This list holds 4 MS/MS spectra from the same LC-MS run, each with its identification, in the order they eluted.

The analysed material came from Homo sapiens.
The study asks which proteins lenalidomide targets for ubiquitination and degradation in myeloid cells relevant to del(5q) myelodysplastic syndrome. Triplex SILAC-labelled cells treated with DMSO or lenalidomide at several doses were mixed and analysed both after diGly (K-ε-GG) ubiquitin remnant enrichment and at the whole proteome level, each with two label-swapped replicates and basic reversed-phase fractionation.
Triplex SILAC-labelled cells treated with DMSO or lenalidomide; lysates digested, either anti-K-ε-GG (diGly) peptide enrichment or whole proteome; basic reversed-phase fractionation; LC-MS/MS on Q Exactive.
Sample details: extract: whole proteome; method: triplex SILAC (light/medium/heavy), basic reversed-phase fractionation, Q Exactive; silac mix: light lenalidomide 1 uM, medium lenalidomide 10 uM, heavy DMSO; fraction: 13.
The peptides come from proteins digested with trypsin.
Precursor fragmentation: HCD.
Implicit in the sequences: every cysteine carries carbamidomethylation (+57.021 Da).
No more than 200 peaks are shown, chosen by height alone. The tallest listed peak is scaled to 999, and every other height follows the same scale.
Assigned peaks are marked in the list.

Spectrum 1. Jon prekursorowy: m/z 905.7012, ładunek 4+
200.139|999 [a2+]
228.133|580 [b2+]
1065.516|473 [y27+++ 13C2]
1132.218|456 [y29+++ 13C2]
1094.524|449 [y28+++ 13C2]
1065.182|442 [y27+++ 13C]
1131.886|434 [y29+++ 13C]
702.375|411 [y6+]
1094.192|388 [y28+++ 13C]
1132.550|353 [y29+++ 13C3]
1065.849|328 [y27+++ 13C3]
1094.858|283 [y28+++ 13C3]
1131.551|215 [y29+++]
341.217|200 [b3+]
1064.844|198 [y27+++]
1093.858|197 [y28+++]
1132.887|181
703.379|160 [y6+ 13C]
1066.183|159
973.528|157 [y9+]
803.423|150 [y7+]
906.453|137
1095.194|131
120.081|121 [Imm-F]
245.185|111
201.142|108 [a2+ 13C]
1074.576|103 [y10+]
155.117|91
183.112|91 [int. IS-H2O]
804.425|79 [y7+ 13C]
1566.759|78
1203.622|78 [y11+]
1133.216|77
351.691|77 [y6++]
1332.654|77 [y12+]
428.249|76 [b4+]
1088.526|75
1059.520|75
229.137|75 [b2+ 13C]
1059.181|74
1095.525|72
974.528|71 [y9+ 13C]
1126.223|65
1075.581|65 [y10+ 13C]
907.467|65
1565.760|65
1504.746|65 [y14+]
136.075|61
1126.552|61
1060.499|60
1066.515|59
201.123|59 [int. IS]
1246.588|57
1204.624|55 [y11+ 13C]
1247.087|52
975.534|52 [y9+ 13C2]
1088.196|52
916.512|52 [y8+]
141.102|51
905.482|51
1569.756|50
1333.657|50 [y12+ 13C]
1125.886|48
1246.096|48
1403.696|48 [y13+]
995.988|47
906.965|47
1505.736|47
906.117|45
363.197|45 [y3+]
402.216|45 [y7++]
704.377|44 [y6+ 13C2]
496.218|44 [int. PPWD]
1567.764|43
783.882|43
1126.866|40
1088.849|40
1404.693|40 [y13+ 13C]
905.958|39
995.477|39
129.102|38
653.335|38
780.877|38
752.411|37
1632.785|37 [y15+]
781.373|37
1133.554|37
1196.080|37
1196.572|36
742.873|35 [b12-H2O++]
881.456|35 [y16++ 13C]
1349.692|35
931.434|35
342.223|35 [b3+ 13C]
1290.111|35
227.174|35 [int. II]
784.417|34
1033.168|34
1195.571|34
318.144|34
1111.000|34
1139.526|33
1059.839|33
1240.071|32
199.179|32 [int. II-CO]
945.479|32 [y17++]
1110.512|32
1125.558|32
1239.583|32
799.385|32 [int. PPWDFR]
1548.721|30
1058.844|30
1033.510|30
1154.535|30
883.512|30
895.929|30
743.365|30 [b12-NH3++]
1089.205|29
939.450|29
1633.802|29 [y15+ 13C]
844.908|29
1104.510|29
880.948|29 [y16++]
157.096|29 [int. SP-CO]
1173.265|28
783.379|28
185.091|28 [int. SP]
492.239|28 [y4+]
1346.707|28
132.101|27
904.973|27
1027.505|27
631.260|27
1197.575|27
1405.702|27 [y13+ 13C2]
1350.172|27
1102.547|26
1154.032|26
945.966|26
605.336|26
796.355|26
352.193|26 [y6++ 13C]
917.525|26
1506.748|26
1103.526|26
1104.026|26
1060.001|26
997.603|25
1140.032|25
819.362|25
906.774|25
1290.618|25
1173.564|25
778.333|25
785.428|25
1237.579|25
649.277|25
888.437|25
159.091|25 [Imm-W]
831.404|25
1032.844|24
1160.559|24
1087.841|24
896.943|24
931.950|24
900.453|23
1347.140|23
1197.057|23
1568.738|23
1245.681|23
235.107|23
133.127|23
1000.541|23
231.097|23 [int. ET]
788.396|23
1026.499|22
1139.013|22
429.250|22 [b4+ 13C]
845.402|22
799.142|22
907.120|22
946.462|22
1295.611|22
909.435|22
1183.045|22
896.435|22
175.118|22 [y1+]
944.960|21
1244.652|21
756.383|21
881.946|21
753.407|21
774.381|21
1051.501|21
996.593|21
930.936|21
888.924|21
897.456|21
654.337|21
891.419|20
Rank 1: NIISPPWDFREFEVEKQTAEETGLTPLETSR
ID confidence: 0.99
Modified residues: none

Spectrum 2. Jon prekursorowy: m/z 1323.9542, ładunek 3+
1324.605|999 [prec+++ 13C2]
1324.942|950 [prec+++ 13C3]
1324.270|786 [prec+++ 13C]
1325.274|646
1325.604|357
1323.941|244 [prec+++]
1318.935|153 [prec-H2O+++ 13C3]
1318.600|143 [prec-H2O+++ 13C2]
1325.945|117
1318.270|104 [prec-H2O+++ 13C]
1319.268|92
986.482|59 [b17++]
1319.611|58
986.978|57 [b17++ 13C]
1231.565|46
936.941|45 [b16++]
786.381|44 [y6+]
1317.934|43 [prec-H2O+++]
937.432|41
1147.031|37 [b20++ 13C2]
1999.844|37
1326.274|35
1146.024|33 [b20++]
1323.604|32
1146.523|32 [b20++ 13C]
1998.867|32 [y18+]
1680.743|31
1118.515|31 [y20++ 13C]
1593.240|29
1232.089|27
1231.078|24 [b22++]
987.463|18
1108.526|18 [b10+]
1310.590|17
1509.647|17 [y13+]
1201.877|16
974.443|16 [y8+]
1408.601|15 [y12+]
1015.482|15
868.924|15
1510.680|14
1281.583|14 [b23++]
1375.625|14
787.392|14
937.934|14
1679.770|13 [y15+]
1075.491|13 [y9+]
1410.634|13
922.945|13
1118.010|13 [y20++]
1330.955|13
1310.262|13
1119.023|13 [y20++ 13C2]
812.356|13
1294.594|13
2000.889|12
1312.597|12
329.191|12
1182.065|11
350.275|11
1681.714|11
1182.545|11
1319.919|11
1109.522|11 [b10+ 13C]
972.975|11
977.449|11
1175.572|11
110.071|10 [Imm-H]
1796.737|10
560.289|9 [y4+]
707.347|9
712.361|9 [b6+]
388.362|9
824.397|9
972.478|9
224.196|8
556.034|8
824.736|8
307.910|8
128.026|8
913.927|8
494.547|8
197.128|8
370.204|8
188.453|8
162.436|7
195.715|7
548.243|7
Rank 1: ERPEISPPSDFEHTIHVGFDAVTGEFTGMPEQWAR
ID confidence: 0.90
Modified residues: none

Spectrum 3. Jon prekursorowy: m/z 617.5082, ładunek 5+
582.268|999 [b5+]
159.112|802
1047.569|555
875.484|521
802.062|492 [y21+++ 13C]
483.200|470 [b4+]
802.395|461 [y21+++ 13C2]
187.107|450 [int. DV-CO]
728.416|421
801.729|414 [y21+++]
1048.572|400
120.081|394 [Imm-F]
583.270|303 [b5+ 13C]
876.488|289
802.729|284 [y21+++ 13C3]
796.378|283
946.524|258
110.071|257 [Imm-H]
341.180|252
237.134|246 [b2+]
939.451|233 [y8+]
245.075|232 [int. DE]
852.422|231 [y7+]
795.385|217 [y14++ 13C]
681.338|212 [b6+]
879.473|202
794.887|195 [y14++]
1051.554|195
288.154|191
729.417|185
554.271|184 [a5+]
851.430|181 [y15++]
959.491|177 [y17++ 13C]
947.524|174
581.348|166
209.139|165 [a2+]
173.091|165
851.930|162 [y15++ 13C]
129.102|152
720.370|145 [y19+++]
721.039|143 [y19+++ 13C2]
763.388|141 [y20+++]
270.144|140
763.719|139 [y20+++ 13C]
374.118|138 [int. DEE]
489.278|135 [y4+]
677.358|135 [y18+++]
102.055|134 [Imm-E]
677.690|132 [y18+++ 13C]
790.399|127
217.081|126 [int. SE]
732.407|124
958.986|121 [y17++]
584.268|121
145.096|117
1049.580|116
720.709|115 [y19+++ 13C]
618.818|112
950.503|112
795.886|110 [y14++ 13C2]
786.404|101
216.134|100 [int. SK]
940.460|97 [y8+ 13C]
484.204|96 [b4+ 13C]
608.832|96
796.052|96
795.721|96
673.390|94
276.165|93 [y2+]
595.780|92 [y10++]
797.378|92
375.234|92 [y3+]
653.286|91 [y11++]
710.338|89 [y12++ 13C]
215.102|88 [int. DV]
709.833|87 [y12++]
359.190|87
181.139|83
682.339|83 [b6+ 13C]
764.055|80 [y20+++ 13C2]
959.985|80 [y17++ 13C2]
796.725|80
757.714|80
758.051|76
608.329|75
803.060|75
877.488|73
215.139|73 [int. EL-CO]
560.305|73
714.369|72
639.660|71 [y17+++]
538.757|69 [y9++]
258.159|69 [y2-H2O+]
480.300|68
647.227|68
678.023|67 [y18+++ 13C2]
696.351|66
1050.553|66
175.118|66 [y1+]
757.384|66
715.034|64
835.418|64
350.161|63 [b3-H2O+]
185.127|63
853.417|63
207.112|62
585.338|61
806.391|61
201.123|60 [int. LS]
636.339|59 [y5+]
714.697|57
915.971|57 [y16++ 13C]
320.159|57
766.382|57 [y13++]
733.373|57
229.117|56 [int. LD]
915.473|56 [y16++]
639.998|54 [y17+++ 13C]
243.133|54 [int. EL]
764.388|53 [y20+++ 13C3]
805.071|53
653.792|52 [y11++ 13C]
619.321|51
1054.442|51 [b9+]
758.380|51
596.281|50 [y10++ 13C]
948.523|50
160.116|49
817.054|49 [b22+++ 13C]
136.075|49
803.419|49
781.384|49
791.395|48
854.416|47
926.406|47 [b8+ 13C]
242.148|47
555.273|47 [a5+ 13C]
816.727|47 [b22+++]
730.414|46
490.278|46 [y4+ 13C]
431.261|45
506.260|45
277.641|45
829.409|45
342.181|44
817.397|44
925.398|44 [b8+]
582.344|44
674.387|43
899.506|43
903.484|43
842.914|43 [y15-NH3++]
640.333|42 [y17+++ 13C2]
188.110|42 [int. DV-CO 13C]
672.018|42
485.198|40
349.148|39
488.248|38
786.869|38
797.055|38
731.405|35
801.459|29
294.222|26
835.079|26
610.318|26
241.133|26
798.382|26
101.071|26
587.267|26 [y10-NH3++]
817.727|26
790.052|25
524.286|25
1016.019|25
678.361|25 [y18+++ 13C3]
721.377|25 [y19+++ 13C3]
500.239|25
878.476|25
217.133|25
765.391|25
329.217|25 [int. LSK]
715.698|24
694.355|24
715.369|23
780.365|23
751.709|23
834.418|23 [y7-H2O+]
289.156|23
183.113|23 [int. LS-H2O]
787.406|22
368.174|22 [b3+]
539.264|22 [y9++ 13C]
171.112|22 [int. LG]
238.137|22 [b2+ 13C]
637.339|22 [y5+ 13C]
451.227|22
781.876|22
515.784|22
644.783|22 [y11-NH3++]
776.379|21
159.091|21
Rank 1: HVMDVVDEELSKLGLLDNHSSEFNVTR
ID confidence: 0.99
Modified residues: none

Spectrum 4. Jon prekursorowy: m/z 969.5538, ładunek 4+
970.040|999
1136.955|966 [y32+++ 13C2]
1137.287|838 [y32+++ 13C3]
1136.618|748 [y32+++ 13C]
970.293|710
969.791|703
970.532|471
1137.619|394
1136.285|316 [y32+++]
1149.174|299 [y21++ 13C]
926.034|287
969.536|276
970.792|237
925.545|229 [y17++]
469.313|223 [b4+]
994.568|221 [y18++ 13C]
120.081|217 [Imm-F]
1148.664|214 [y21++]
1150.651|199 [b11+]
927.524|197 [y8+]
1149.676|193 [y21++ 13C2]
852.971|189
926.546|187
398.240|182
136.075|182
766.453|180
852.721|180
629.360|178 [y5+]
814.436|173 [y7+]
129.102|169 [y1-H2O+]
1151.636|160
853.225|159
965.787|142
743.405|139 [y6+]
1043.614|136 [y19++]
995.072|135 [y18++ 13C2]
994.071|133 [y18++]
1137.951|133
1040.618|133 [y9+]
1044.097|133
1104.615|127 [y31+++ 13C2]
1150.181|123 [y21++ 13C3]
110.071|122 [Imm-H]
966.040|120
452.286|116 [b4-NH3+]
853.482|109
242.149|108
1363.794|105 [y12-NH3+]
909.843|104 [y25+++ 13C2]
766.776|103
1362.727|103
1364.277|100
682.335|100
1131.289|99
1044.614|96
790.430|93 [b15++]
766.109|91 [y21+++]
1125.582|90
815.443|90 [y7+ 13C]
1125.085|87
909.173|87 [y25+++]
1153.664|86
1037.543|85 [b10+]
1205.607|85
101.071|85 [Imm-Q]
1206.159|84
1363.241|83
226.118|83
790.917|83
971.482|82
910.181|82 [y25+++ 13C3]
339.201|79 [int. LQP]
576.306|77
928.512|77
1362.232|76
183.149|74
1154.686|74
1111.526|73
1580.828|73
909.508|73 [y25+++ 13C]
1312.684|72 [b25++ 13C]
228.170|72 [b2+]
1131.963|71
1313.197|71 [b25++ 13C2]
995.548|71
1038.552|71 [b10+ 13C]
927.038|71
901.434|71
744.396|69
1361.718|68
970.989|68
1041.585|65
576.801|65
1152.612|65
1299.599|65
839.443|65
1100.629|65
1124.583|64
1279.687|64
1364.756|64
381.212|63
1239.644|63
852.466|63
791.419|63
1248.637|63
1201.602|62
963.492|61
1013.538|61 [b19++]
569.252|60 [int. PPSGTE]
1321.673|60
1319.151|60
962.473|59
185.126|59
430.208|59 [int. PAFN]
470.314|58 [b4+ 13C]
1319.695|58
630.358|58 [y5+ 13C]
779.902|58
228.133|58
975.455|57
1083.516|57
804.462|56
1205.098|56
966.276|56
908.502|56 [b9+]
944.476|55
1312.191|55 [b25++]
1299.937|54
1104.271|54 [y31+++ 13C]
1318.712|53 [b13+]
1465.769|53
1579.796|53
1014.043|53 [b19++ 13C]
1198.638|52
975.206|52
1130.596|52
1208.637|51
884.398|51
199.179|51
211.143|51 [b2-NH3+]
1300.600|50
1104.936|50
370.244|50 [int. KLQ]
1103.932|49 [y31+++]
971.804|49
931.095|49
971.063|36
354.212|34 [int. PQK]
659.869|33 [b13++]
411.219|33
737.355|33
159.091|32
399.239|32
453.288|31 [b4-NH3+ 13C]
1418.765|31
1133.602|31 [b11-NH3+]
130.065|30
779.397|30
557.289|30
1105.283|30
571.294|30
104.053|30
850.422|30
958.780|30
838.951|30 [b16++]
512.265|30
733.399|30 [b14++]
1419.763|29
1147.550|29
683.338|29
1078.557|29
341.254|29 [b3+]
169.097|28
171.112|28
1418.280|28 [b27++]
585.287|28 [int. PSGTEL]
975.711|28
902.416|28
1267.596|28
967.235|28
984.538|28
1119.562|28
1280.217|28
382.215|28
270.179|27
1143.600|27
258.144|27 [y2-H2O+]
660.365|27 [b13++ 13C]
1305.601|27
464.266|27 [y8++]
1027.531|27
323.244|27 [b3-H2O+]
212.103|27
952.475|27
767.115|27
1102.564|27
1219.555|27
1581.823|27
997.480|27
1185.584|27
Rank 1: VKLQPPSGTELPAFNPIVHPSAITQVLLLANPQKEK
ID confidence: 0.90
Modified residues: none